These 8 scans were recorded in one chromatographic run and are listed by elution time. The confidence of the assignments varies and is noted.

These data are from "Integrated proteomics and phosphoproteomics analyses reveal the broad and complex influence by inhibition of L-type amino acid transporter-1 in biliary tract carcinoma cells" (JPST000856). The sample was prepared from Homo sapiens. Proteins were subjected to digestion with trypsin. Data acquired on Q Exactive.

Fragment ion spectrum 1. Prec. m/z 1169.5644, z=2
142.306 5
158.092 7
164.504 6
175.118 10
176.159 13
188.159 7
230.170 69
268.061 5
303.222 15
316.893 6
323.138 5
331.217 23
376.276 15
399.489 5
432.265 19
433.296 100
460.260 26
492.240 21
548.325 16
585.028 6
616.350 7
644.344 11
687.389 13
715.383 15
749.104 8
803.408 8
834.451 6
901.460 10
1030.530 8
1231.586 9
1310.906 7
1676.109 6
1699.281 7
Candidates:
#1 (tmt)-TEPSAWSQDTGDANTN(deam)GK(tmt) 0.85
Molecular formula: C92[13C]8H154N24[15N]2O38 | Theoretical neutral mass: 2337.1126 Da | Observed mass: 2337.114 Da
Peaks accounted for:
142.306 5 none
158.092 7 none
164.504 6 none
175.118 10 none
176.159 13 none
188.159 7 none
230.170 69 tag ion
268.061 5 none
303.222 15 a1
316.893 6 none
323.138 5 none
331.217 23 b1
376.276 15 y1
399.489 5 none
432.265 19 a2
433.296 100 y2
460.260 26 b2
492.240 21 none
548.325 16 y3
585.028 6 none
616.350 7 a4
644.344 11 b4
687.389 13 a5
715.383 15 b5
749.104 8 none
803.408 8 none
834.451 6 y6
901.460 10 b6
1030.530 8 none
1231.586 9 b9
1310.906 7 none
1676.109 6 none
1699.281 7 none

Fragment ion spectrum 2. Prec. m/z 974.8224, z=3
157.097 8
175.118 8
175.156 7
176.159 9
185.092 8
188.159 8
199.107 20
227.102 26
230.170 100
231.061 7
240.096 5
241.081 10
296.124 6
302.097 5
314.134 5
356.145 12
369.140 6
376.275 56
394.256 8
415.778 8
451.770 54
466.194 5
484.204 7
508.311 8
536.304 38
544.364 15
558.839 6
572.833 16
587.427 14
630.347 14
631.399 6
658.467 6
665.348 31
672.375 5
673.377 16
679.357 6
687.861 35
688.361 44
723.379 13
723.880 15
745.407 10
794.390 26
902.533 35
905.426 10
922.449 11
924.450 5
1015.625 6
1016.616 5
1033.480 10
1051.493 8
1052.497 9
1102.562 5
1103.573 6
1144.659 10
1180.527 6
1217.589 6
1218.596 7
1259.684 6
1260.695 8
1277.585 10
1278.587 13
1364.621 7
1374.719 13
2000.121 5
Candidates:
#1 (tmt)-K(tmt)AEDIEN(deam)DALSPEEQEEC(cam)K(tmt) 0.99
Molecular formula: C114[13C]12H203N26[15N]3O47S | Theoretical neutral mass: 2921.4420 Da | Observed mass: 2921.445 Da
Peaks accounted for:
157.097 8 SP-CO internal
175.118 8 none
175.156 7 none
176.159 9 none
185.092 8 SP internal
188.159 8 none
199.107 20 PE-CO internal
227.102 26 PE internal
230.170 100 tag ion
231.061 7 N(deam)D internal
240.096 5 none
241.081 10 none
296.124 6 SPE-H2O internal
302.097 5 N(deam)DA internal
314.134 5 SPE internal
356.145 12 PEE internal
369.140 6 none
376.275 56 y1
394.256 8 b3++
415.778 8 none
451.770 54 b4++
466.194 5 none
484.204 7 PEEQ internal
508.311 8 b5++
536.304 38 y2
544.364 15 none
558.839 6 none
572.833 16 b6++
587.427 14 b1
630.347 14 b7++
631.399 6 none
658.467 6 b2
665.348 31 y3
672.375 5 none
673.377 16 none
679.357 6 none
687.861 35 b8++
688.361 44 b8++ 13C
723.379 13 b9++
723.880 15 b9++ 13C
745.407 10 none
794.390 26 y4
902.533 35 b4
905.426 10 y5-NH3
922.449 11 y5
924.450 5 none
1015.625 6 b5
1016.616 5 none
1033.480 10 y6-H2O
1051.493 8 y6
1052.497 9 y6 13C
1102.562 5 none
1103.573 6 none
1144.659 10 b6
1180.527 6 y7
1217.589 6 none
1218.596 7 none
1259.684 6 b7
1260.695 8 b7 13C
1277.585 10 y8
1278.587 13 y8 13C
1364.621 7 y9
1374.719 13 b8
2000.121 5 none

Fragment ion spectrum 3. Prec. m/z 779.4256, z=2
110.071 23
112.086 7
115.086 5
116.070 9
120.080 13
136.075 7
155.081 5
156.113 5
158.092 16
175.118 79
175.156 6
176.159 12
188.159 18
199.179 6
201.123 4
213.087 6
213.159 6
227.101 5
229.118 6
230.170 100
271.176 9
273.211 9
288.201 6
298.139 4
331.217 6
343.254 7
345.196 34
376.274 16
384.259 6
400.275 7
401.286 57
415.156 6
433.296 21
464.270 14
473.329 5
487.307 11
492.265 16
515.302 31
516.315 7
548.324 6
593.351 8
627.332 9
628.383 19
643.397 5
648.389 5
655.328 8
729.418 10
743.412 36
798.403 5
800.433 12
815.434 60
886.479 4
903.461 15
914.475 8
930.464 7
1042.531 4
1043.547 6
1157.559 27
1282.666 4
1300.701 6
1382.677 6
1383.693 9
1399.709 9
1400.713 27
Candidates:
#1 (tmt)-GK(succ)LDGNQDLIR 0.90
Molecular formula: C63[13C]4H113N18[15N]O23 | Theoretical neutral mass: 1556.8361 Da | Observed mass: 1556.837 Da
Peaks accounted for:
110.071 23 none
112.086 7 Imm-R-NH3
115.086 5 none
116.070 9 none
120.080 13 none
136.075 7 none
155.081 5 none
156.113 5 none
158.092 16 y1-NH3
175.118 79 y1
175.156 6 none
176.159 12 none
188.159 18 none
199.179 6 none
201.123 4 LD-CO internal
213.087 6 none
213.159 6 none
227.101 5 none
229.118 6 LD internal
230.170 100 tag ion
271.176 9 y2-NH3
273.211 9 none
288.201 6 y2
298.139 4 none
331.217 6 none
343.254 7 none
345.196 34 none
376.274 16 none
384.259 6 y3-NH3
400.275 7 none
401.286 57 y3
415.156 6 DGNQ internal
433.296 21 none
464.270 14 none
473.329 5 none
487.307 11 a2
492.265 16 none
515.302 31 b2
516.315 7 y4
548.324 6 none
593.351 8 none
627.332 9 y10-H2O++
628.383 19 b3
643.397 5 none
648.389 5 none
655.328 8 none
729.418 10 none
743.412 36 b4
798.403 5 y7-NH3
800.433 12 b5
815.434 60 y7
886.479 4 a6
903.461 15 none
914.475 8 b6
930.464 7 y8
1042.531 4 b7
1043.547 6 y9
1157.559 27 b8
1282.666 4 none
1300.701 6 none
1382.677 6 none
1383.693 9 none
1399.709 9 none
1400.713 27 none

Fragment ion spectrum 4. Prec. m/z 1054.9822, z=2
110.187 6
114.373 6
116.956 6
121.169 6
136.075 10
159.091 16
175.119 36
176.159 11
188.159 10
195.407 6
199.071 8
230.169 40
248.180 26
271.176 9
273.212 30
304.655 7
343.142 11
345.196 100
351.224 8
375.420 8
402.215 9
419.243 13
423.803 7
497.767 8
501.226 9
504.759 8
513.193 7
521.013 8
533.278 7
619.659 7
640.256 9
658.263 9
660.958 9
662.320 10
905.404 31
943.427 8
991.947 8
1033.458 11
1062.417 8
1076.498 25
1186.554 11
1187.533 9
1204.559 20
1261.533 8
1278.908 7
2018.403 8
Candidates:
#1 (tmt)-N(deam)TSEQDQPMGGWEMIR 0.99
Molecular formula: C85[13C]4H138N23[15N]O31S2 | Theoretical neutral mass: 2107.9506 Da | Observed mass: 2107.950 Da
Peaks accounted for:
110.187 6 none
114.373 6 none
116.956 6 none
121.169 6 none
136.075 10 none
159.091 16 Imm-W
175.119 36 y1
176.159 11 none
188.159 10 none
195.407 6 none
199.071 8 none
230.169 40 tag ion
248.180 26 none
271.176 9 y2-NH3
273.212 30 none
304.655 7 none
343.142 11 PMGG internal
345.196 100 b1
351.224 8 none
375.420 8 none
402.215 9 y3-NH3
419.243 13 y3
423.803 7 none
497.767 8 none
501.226 9 none
504.759 8 none
513.193 7 none
521.013 8 none
533.278 7 b3
619.659 7 none
640.256 9 none
658.263 9 PMGGWE internal
660.958 9 none
662.320 10 b4
905.404 31 b6
943.427 8 none
991.947 8 none
1033.458 11 b7
1062.417 8 none
1076.498 25 y9
1186.554 11 y10-H2O
1187.533 9 y10-NH3
1204.559 20 y10
1261.533 8 none
1278.908 7 none
2018.403 8 none

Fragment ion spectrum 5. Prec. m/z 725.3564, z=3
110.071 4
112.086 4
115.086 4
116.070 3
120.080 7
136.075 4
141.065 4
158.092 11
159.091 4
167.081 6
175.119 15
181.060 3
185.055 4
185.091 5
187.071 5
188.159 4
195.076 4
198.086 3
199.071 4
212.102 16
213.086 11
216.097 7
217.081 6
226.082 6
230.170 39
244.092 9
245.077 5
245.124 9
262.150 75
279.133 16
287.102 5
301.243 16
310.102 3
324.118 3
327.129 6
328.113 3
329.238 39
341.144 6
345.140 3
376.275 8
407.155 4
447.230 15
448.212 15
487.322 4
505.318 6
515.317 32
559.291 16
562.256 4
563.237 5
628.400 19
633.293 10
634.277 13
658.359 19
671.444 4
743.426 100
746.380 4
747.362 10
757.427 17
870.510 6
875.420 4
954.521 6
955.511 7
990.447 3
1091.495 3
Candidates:
#1 (tmt)-VWLDPNETN(deam)EIANAN(deam)SR 0.60
#2 (tmt)-VWLDPNETNEIAN(deam)AN(deam)SR 0.30
#3 (tmt)-VWLDPNETN(deam)EIAN(deam)ANSR 0.10
The fragments leave the site open.
Observed mass: 2173.047 Da
Peaks accounted for (best match):
110.071 4 none
112.086 4 Imm-R-NH3
115.086 4 none
116.070 3 none
120.080 7 none
136.075 4 none
141.065 4 none
158.092 11 y1-NH3
159.091 4 Imm-W
167.081 6 none
175.119 15 y1
181.060 3 none
185.055 4 none
185.091 5 DP-CO internal
187.071 5 AN(deam) internal
188.159 4 none
195.076 4 none
198.086 3 none
199.071 4 TN(deam)-H2O internal
212.102 16 PN internal
213.086 11 DP internal
216.097 7 y4-NH3++
217.081 6 TN(deam) internal
226.082 6 NE-H2O internal
230.170 39 tag ion
244.092 9 NE internal
245.077 5 N(deam)E internal
245.124 9 y2-NH3
262.150 75 y2
279.133 16 none
287.102 5 none
301.243 16 a1
310.102 3 none
324.118 3 none
327.129 6 DPN internal
328.113 3 none
329.238 39 b1
341.144 6 PNE internal
345.140 3 NET internal
376.275 8 none
407.155 4 none
447.230 15 none
448.212 15 y4
487.322 4 a2
505.318 6 none
515.317 32 b2
559.291 16 none
562.256 4 y5
563.237 5 none
628.400 19 b3
633.293 10 y6
634.277 13 none
658.359 19 none
671.444 4 none
743.426 100 b4
746.380 4 y7
747.362 10 none
757.427 17 none
870.510 6 none
875.420 4 y8
954.521 6 b6
955.511 7 none
990.447 3 y9
1091.495 3 y10

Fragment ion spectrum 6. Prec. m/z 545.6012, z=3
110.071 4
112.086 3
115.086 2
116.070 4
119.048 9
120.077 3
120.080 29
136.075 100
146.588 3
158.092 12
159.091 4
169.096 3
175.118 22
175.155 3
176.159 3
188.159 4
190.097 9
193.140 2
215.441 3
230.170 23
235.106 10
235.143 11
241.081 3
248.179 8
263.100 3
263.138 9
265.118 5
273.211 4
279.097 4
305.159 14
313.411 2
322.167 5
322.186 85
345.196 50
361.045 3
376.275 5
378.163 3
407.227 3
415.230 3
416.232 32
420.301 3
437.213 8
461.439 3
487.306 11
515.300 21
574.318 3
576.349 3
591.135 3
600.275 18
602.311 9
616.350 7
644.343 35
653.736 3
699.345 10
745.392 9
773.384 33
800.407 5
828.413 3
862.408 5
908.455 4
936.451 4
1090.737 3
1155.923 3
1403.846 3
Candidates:
#1 (tmt)-N(deam)AVEEYVYDFR 0.99
Molecular formula: C72[13C]4H108N15[15N]O24 | Theoretical neutral mass: 1633.7827 Da | Observed mass: 1633.782 Da
Peaks accounted for:
110.071 4 none
112.086 3 Imm-R-NH3
115.086 2 none
116.070 4 none
119.048 9 none
120.077 3 none
120.080 29 Imm-F
136.075 100 Imm-Y
146.588 3 none
158.092 12 y1-NH3
159.091 4 none
169.096 3 none
175.118 22 y1
175.155 3 none
176.159 3 none
188.159 4 none
190.097 9 none
193.140 2 none
215.441 3 none
230.170 23 tag ion
235.106 10 DF-CO internal
235.143 11 YV-CO internal
241.081 3 none
248.179 8 none
263.100 3 DF internal
263.138 9 YV internal
265.118 5 none
273.211 4 none
279.097 4 YD internal
305.159 14 y2-NH3
313.411 2 none
322.167 5 none
322.186 85 y2
345.196 50 b1
361.045 3 none
376.275 5 none
378.163 3 VYD internal
407.227 3 none
415.230 3 none
416.232 32 b2
420.301 3 none
437.213 8 y3
461.439 3 none
487.306 11 a3
515.300 21 b3
574.318 3 none
576.349 3 none
591.135 3 none
600.275 18 y4
602.311 9 none
616.350 7 a4
644.343 35 b4
653.736 3 none
699.345 10 y5
745.392 9 a5
773.384 33 b5
800.407 5 none
828.413 3 none
862.408 5 y6
908.455 4 a6
936.451 4 b6
1090.737 3 none
1155.923 3 none
1403.846 3 none

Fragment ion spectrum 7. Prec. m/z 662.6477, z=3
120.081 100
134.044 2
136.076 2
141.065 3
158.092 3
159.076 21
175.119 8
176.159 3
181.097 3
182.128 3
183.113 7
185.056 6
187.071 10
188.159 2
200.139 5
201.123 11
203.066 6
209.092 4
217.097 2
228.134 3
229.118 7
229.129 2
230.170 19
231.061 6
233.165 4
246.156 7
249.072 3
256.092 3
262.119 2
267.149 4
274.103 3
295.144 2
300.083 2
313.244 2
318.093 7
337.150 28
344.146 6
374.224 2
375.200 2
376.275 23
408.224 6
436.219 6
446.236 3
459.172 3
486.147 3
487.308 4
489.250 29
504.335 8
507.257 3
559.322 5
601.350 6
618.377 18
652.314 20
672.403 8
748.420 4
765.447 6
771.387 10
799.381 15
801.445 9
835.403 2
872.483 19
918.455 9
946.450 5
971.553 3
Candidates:
#1 DASDDLDDLNFFNQK(tmt) 0.90
Molecular formula: C83[13C]4H129N20[15N]O32 | Theoretical neutral mass: 1984.9217 Da | Observed mass: 1984.921 Da
Peaks accounted for:
120.081 100 Imm-F
134.044 2 none
136.076 2 none
141.065 3 none
158.092 3 none
159.076 21 a2
175.119 8 none
176.159 3 none
181.097 3 none
182.128 3 none
183.113 7 none
185.056 6 none
187.071 10 b2
188.159 2 none
200.139 5 none
201.123 11 none
203.066 6 none
209.092 4 none
217.097 2 none
228.134 3 none
229.118 7 none
229.129 2 none
230.170 19 tag ion
231.061 6 none
233.165 4 none
246.156 7 none
249.072 3 none
256.092 3 b3-H2O
262.119 2 none
267.149 4 none
274.103 3 b3
295.144 2 none
300.083 2 SDD-H2O internal
313.244 2 none
318.093 7 SDD internal
337.150 28 none
344.146 6 DDL internal
374.224 2 none
375.200 2 LNF internal
376.275 23 y1
408.224 6 none
436.219 6 none
446.236 3 none
459.172 3 DDLD internal
486.147 3 b5-H2O
487.308 4 y2-NH3
489.250 29 none
504.335 8 y2
507.257 3 none
559.322 5 none
601.350 6 y3-NH3
618.377 18 y3
652.314 20 none
672.403 8 none
748.420 4 y4-NH3
765.447 6 y4
771.387 10 none
799.381 15 none
801.445 9 none
835.403 2 none
872.483 19 none
918.455 9 none
946.450 5 none
971.553 3 none

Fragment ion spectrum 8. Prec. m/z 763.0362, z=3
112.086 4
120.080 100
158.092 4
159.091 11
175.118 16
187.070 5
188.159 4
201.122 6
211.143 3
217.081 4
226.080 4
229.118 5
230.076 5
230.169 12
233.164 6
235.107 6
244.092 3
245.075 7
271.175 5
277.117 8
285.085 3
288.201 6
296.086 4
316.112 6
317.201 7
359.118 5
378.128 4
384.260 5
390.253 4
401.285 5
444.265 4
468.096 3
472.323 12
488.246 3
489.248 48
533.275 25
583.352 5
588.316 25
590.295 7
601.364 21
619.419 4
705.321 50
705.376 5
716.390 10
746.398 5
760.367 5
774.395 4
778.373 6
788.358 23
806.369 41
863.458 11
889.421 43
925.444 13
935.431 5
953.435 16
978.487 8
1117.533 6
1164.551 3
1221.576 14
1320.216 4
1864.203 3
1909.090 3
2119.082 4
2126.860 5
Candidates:
#1 (tmt)-STN(deam)GDTFLGGEDFDQ(deam)ALLR 0.80
Observed mass: 2286.087 Da
Peaks accounted for:
112.086 4 Imm-R-NH3
120.080 100 Imm-F
158.092 4 y1-NH3
159.091 11 none
175.118 16 y1
187.070 5 GE internal
188.159 4 none
201.122 6 none
211.143 3 none
217.081 4 TN(deam) internal
226.080 4 GGE-H2O internal
229.118 5 none
230.076 5 none
230.169 12 tag ion
233.164 6 none
235.107 6 none
244.092 3 GGE internal
245.075 7 ED internal
271.175 5 y2-NH3
277.117 8 none
285.085 3 none
288.201 6 y2
296.086 4 none
316.112 6 DQ(deam)A internal
317.201 7 b1
359.118 5 GGED internal
378.128 4 DFD internal
384.260 5 y3-NH3
390.253 4 a2
401.285 5 y3
444.265 4 none
468.096 3 none
472.323 12 y4
488.246 3 none
489.248 48 none
533.275 25 b3
583.352 5 none
588.316 25 none
590.295 7 b4
601.364 21 y5
619.419 4 none
705.321 50 b5
705.376 5 none
716.390 10 y6
746.398 5 none
760.367 5 none
774.395 4 none
778.373 6 a6
788.358 23 b6-H2O
806.369 41 b6
863.458 11 y7
889.421 43 none
925.444 13 a7
935.431 5 y17++
953.435 16 b7
978.487 8 y8
1117.533 6 none
1164.551 3 y10
1221.576 14 y11
1320.216 4 none
1864.203 3 none
1909.090 3 none
2119.082 4 none
2126.860 5 none